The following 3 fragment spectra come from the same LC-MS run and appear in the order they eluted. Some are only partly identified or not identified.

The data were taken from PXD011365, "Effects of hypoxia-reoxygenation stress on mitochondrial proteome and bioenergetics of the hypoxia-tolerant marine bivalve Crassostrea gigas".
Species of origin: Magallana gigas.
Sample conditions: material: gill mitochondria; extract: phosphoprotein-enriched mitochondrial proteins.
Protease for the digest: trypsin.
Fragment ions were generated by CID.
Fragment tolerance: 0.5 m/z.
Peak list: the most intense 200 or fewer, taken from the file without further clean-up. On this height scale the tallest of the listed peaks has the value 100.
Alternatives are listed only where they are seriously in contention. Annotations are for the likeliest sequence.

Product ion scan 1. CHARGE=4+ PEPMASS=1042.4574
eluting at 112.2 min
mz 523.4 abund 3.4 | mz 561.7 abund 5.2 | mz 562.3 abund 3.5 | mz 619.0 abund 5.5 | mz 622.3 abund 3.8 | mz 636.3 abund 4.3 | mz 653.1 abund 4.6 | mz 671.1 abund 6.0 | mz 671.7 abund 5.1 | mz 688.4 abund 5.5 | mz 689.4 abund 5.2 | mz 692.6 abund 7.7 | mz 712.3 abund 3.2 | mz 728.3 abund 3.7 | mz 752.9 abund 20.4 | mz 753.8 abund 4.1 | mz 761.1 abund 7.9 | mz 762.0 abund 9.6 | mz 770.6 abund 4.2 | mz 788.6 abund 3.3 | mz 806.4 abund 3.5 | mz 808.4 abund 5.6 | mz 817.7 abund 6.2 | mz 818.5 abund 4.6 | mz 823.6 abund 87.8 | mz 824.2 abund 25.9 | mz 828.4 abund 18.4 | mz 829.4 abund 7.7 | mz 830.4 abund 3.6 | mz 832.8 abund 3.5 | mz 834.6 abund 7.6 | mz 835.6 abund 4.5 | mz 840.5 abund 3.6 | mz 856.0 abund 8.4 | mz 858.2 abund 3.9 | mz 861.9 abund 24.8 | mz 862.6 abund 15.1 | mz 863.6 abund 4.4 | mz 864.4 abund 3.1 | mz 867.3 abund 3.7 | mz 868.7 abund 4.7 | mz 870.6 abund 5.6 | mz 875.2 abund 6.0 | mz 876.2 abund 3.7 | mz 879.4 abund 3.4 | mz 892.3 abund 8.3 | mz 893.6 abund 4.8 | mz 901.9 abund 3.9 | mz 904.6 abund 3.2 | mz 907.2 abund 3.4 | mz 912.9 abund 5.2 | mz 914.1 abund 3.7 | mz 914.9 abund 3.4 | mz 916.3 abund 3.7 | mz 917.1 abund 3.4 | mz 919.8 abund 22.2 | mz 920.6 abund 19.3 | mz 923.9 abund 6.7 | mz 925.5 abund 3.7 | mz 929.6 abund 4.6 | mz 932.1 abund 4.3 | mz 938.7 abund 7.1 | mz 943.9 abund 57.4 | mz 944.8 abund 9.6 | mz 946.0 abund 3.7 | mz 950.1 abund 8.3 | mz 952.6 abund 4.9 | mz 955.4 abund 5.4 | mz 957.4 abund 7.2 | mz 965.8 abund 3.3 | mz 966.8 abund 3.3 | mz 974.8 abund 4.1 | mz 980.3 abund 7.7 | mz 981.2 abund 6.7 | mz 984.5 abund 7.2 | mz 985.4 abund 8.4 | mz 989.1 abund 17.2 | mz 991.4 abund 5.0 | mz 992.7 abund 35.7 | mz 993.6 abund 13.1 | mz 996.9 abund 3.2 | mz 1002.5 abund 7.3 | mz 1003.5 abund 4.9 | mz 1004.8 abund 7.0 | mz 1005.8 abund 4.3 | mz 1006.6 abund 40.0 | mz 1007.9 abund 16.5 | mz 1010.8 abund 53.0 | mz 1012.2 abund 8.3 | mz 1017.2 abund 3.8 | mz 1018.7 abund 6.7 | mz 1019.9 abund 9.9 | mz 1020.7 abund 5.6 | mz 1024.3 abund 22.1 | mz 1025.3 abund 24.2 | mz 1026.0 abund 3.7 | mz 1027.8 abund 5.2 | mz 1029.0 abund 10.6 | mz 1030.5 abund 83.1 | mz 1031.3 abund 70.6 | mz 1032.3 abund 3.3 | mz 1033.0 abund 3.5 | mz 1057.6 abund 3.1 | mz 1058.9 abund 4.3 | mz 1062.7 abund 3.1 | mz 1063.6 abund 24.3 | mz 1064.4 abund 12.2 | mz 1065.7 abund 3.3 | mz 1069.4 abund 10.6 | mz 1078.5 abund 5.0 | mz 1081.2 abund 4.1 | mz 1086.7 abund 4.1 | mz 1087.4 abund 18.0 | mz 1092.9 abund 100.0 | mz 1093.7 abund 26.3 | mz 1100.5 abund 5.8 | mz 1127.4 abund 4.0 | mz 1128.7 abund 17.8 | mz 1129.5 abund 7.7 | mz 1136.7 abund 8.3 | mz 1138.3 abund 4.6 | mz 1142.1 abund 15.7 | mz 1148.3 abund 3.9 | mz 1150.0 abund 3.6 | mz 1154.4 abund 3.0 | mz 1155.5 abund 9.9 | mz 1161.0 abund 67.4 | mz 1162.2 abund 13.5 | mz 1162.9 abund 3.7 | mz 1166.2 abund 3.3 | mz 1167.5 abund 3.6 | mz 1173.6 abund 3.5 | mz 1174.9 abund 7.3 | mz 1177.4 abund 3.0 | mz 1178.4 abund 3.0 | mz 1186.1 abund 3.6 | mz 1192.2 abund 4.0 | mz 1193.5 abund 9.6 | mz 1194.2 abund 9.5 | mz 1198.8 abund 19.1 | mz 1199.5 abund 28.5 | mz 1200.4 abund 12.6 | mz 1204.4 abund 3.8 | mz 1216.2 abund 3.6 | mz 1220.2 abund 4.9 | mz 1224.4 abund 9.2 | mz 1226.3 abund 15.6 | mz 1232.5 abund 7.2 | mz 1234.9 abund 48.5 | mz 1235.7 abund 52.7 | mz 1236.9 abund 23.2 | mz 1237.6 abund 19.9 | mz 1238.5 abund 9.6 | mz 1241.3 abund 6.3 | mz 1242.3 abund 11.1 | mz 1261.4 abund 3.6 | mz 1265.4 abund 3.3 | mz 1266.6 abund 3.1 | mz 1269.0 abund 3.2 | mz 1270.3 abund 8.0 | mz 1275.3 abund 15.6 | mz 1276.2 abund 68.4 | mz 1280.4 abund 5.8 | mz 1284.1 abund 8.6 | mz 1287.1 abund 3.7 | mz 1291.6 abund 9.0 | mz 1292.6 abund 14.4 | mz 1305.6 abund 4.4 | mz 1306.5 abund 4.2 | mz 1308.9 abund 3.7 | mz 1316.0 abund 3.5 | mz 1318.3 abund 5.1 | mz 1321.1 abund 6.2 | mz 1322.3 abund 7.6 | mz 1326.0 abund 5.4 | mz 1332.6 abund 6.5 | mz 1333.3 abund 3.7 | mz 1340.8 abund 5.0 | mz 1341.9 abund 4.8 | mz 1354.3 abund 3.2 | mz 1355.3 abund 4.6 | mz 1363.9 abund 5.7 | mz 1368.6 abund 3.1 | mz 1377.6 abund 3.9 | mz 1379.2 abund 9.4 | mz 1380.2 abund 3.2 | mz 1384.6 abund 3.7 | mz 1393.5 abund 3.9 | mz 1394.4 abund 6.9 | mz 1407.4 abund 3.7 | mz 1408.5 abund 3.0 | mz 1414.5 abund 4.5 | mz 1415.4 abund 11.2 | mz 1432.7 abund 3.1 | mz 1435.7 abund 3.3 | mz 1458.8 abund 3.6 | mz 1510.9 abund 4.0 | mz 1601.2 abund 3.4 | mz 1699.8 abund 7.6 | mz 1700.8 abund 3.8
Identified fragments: -
Candidate: none found

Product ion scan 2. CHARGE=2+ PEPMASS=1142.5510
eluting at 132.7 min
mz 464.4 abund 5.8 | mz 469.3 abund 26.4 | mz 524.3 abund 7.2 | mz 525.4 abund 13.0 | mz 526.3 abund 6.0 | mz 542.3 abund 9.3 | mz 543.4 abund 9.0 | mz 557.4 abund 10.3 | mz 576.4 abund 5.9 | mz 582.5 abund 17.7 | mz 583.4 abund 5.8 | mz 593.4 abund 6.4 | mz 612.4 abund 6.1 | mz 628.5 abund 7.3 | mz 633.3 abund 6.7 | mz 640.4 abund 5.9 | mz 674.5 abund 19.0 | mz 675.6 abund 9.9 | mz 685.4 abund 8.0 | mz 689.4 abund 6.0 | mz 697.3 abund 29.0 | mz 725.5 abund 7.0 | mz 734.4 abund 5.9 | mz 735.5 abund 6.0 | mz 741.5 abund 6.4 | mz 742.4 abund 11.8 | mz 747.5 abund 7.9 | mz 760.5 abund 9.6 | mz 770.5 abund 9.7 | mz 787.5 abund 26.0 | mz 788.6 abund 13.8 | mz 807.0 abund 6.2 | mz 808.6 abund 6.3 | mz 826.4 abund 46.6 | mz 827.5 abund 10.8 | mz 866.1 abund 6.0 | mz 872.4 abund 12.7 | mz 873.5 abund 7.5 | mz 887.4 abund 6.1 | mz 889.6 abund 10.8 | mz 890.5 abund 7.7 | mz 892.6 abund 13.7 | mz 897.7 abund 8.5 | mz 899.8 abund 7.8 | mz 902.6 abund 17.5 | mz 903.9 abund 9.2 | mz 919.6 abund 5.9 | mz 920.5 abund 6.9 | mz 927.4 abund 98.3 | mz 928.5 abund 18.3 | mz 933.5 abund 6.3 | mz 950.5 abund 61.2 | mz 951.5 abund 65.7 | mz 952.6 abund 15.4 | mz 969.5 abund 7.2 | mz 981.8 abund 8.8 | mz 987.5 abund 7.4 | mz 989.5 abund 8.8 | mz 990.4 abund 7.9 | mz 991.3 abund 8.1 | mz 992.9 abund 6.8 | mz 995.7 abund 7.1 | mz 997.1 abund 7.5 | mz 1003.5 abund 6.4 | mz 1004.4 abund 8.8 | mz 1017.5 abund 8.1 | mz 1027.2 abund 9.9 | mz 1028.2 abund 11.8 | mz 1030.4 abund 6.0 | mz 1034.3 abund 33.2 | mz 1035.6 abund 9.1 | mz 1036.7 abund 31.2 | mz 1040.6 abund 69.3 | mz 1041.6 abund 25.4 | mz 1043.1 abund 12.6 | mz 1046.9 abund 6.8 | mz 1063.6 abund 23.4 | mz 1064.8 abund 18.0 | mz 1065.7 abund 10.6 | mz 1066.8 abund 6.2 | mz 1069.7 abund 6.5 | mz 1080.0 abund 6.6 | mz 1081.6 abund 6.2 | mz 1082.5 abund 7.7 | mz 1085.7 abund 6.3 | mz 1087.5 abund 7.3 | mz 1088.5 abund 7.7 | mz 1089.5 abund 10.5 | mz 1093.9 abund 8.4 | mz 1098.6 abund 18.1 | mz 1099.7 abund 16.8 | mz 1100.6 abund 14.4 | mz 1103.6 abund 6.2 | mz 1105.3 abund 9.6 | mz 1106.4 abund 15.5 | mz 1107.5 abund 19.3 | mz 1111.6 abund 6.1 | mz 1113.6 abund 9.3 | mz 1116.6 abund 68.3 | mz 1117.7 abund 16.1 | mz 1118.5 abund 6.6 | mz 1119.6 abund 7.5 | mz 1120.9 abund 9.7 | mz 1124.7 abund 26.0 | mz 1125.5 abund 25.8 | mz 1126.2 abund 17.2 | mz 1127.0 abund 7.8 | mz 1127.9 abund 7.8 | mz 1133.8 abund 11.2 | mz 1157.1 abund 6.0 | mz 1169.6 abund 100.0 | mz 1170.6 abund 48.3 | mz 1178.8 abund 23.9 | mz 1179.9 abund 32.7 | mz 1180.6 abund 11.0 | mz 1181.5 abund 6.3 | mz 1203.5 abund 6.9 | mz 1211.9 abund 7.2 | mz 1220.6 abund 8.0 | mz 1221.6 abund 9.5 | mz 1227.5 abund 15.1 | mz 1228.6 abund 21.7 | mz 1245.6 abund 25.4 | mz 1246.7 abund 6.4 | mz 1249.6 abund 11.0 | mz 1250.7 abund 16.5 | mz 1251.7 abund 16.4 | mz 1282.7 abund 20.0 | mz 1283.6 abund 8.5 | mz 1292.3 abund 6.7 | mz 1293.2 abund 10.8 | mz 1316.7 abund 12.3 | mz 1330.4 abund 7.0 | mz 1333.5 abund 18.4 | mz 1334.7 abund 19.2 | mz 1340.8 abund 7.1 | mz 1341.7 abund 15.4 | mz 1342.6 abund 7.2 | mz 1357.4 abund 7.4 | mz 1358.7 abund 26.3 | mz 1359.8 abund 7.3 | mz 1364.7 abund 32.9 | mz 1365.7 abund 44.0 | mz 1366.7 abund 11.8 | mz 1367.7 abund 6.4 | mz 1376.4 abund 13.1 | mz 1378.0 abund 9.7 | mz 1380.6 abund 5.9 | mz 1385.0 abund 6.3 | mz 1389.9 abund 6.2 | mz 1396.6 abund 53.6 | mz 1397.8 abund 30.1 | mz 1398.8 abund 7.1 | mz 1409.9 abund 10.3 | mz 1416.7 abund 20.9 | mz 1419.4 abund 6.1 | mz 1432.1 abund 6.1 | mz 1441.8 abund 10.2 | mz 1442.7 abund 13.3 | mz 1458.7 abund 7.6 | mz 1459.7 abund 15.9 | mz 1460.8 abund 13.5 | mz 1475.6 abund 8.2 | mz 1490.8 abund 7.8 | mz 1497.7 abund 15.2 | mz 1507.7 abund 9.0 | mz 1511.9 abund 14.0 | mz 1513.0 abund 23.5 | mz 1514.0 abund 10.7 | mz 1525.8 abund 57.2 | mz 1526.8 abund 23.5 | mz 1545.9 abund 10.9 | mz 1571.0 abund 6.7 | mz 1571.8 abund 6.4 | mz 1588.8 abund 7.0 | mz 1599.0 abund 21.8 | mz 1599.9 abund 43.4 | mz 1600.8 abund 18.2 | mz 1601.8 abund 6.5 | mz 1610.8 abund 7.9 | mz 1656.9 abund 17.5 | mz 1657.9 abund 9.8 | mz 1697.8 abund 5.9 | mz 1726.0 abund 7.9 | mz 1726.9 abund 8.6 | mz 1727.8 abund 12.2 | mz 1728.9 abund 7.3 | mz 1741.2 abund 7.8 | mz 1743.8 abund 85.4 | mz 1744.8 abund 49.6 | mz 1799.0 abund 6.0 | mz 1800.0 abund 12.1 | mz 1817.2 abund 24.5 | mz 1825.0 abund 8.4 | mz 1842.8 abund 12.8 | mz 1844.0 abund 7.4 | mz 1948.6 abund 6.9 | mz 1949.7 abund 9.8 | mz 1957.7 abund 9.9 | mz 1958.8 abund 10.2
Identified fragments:
  674.5 y6
  787.5 y7
  950.5 y8
  1063.6 y9
  1178.8 y10
  1249.6 y11
  1364.7 y12
  1511.9 y13
  1599.0 y14
  1727.8 y15
  1842.8 y16
  1957.7 y17
  1036.7 y18^2
  557.4 b5
  920.5 b8
  1035.6 b9
  1106.4 b10
  1221.6 b11
  1334.7 b12
  1497.7 b13
  1610.8 b14
  933.5 y8-NH3
  1017.5 b9-H2O
  1088.5 b10-H2O
  1089.5 b10-NH3
  1203.5 b11-H2O
  1316.7 b12-H2O
  1133.8 prec-H2O^2
  675.6 y6+i
  788.6 y7+i
  1064.8 y9+i
  1728.9 y15+i
  1958.8 y17+i
Candidate: IVNDDQ(deam)SFDADIYIEDGIIK - 65%; else other - 35%

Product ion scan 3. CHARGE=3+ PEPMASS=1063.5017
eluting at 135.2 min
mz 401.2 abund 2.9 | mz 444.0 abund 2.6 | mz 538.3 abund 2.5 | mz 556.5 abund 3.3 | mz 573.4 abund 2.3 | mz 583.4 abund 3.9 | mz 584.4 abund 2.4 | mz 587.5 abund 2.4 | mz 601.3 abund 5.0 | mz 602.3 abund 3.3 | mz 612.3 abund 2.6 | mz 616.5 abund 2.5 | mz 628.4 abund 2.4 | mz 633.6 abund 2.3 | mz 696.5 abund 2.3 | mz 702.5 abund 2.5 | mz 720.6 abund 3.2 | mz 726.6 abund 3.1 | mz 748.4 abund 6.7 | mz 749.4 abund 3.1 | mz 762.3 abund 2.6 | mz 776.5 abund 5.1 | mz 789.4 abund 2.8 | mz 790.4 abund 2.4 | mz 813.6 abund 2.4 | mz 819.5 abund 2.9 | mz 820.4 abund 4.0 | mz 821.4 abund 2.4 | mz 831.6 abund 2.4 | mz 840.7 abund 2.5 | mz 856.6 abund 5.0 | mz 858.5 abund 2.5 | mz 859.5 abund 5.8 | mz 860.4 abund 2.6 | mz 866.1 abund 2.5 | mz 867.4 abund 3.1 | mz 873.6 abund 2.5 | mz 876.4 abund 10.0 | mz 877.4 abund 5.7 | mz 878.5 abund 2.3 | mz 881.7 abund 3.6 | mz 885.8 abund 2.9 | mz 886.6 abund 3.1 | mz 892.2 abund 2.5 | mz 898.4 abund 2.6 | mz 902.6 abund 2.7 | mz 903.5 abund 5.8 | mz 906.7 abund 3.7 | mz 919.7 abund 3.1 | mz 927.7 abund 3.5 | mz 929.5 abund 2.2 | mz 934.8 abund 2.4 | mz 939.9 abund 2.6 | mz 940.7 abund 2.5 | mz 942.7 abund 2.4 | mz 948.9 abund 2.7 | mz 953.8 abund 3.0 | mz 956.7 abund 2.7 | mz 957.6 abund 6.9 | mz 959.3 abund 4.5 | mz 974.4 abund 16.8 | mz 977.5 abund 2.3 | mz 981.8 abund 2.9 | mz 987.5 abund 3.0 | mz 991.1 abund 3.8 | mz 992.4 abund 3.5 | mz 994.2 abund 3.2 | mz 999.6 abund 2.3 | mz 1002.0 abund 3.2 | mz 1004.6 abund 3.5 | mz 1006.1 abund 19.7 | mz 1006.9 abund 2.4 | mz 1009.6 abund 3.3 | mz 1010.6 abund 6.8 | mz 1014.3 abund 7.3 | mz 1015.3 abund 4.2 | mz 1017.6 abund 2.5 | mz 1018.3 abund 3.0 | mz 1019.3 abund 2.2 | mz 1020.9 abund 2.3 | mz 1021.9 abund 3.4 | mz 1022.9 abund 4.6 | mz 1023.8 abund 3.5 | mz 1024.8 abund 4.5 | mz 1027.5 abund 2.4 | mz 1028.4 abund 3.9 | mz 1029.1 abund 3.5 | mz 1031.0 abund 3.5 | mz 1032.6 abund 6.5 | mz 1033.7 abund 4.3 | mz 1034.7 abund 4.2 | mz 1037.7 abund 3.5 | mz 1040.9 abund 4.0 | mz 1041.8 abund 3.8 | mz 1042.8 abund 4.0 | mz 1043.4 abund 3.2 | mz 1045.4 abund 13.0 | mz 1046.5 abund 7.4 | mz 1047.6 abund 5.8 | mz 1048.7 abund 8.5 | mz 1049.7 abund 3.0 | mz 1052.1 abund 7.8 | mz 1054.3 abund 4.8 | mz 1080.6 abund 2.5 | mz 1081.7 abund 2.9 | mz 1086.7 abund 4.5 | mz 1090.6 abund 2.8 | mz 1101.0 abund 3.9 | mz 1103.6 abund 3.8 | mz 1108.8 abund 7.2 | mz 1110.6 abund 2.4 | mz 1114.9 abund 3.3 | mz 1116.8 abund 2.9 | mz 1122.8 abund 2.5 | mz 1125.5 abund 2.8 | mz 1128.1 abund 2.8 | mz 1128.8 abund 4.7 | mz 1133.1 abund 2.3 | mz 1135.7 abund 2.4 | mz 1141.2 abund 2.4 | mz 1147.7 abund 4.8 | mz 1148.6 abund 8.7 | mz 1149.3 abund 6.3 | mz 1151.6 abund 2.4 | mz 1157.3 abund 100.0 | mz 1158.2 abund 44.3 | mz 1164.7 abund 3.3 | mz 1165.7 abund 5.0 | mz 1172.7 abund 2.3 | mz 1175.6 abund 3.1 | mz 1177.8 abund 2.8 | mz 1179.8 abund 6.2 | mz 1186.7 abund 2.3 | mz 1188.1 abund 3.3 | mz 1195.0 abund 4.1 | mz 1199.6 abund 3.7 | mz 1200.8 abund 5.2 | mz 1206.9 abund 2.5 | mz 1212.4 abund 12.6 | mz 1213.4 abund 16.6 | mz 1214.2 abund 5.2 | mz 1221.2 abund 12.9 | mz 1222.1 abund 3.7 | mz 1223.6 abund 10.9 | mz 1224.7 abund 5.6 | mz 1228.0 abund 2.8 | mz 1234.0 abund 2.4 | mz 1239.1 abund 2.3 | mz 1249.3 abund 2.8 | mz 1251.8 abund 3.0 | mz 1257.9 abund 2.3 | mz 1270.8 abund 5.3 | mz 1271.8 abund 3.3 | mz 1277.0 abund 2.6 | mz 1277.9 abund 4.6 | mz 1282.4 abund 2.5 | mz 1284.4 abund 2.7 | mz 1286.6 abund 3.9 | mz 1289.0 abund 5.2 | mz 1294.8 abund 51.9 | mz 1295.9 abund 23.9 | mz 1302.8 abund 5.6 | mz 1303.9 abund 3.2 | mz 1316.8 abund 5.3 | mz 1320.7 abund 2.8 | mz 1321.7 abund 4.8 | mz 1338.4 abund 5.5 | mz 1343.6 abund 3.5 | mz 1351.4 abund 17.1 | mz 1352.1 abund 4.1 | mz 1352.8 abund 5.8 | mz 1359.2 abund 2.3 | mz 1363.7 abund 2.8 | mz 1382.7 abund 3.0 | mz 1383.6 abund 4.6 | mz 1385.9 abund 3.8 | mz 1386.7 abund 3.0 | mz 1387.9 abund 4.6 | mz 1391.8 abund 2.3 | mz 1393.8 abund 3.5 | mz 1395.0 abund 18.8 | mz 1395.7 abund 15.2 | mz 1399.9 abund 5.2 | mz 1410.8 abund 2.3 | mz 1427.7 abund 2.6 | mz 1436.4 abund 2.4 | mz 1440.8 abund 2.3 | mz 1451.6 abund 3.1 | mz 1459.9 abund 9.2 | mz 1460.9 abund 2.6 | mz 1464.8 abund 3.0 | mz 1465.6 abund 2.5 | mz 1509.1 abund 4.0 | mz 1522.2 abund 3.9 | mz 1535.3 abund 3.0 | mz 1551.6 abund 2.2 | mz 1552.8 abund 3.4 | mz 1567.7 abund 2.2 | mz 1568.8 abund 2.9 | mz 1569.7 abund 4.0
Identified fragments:
  856.6 y7
  957.6 y8
  1086.7 y9
  1223.6 y10
  1393.8 y12
  1464.8 y13
  1157.3 y21^2
  1221.2 y22^2
  1294.8 y23^2
  1351.4 y24^2
  1395.0 y25^2
  401.2 b3
  601.3 b5
  748.4 b6
  876.4 b7
  1320.7 b11
  1212.4 y22-H2O^2 or y22-NH3^2
  749.4 b6+i
  877.4 b7+i
  1224.7 y10+i
  1465.6 y13+i
Candidate: C(pam)PESLFQPSFLGMESAGIHETTYNSIMK - 35%; else other - 65%